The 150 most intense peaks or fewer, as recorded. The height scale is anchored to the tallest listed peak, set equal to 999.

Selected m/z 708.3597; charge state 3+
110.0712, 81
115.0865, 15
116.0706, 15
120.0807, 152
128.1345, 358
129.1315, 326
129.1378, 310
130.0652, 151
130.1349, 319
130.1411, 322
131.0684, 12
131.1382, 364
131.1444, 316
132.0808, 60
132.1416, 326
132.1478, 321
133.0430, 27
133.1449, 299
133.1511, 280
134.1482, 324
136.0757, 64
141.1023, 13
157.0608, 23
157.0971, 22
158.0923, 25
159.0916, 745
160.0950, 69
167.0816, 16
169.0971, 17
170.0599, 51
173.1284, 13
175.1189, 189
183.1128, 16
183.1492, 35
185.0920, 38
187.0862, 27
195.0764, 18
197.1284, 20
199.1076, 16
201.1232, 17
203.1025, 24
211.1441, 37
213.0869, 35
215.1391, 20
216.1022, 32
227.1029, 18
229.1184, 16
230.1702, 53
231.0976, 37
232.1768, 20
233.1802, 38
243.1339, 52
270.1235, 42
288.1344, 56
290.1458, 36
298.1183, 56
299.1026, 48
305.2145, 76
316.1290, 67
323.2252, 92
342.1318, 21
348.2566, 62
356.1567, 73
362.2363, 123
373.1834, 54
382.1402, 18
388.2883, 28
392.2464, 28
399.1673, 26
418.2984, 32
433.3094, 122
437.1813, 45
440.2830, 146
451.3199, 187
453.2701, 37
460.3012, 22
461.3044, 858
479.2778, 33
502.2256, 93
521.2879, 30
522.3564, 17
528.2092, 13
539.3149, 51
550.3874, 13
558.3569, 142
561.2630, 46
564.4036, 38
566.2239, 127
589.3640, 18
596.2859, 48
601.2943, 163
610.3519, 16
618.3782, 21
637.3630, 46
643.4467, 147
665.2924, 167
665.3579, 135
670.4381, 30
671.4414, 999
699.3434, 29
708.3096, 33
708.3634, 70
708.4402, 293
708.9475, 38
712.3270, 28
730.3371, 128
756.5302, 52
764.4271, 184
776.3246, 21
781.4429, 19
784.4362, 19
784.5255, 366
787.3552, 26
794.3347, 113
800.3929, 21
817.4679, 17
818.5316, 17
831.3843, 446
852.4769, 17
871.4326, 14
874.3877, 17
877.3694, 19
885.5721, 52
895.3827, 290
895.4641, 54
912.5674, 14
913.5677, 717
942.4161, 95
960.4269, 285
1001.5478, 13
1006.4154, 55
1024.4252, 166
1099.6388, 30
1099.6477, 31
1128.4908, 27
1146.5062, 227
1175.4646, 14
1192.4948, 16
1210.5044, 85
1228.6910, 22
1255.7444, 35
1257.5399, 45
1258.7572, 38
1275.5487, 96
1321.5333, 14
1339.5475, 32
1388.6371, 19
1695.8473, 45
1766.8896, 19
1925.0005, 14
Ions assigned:
reporter ion: 128.1345
reporter ion: 129.1315
reporter ion: 129.1378
reporter ion: 130.1349
reporter ion: 130.1411
reporter ion: 131.1382
reporter ion: 131.1444
reporter ion: 132.1416
reporter ion: 132.1478
reporter ion: 133.1449
reporter ion: 133.1511
reporter ion: 134.1482
y1-17: 158.0923
Imm-W: 159.0916
Imm-W M+1: 160.0950
y1: 175.1189
PL-28 internal: 183.1492
VP internal: 197.1284
EV-28 internal: 201.1232
ET-28 internal: 203.1025
PL internal: 211.1441
ET-18 internal: 213.0869
LE-28 internal: 215.1391
EV internal: 229.1184
ET internal: 231.0976
LE internal: 243.1339
EW-28 internal: 288.1344
y2: 290.1458
EW-18 internal: 298.1183
cleaved tag: 305.2145
EW internal: 316.1290
b1: 362.2363
y3-64: 373.1834
a2: 433.3094
y3: 437.1813
PLLE internal: 453.2701
b2: 461.3044
y4-64: 502.2256
b3: 558.3569
y4: 566.2239
y5-64: 601.2943
a4: 643.4467
y5: 665.2924
b4: 671.4414
p^3+: 708.3634
y6-64: 730.3371
a5: 756.5302
y6-18: 776.3246
b5: 784.5255
y6: 794.3347
y7-64: 831.3843
y7-18: 877.3694
a6: 885.5721
y7: 895.3827
b6: 913.5677
y8-64: 960.4269
y8-18: 1006.4154
y8: 1024.4252
b7: 1099.6477
y9-64: 1146.5062
y9-18: 1192.4948
y9: 1210.5044
b8: 1228.6910
y10-64: 1275.5487
y10-18: 1321.5333
y10: 1339.5475
y11-64: 1388.6371
Sequence: [TMTpro]-GVPLLEWETEVEM[Oxidation]DR
Reliability: 0.99
Modifications: a TMTpro tag on the N-terminus and oxidation on M13 | Elemental formula: C87[13C]7H148N20[15N]2O31S | Monoisotopic mass: 2122.0577 Da | Precursor error: -0.2 ppm | Share of listed intensity explained: 77% | Source protein: Chloride channel protein (Clcn6, A6IU39)

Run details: The analysed material came from Rattus norvegicus. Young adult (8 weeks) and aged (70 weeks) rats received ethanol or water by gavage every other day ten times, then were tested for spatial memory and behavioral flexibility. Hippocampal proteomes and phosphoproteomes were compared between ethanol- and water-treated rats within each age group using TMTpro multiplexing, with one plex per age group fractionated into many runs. Proteins were subjected to digestion with trypsin. MS instrument: Q Exactive HF.